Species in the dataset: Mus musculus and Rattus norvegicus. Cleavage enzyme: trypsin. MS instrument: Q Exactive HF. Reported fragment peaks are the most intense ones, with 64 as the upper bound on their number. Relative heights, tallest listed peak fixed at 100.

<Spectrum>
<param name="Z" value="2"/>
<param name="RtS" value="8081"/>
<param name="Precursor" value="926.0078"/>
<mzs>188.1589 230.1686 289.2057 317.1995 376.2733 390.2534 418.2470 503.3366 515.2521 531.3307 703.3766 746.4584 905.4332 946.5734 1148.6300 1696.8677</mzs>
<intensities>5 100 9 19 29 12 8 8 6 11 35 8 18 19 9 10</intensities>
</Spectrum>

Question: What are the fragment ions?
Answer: 230.17 tag ion, 289.21 a1, 317.20 b1, 376.27 y1, 390.25 a2, 418.25 b2, 503.34 a3, 531.33 b3, 703.38 b5, 746.46 y5, 905.43 b7, 946.57 y7, 1148.63 y9

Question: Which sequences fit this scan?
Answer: {"(+229.16)-STLGDSDTVAGLEK(+229.16)": "very strong, 99%"}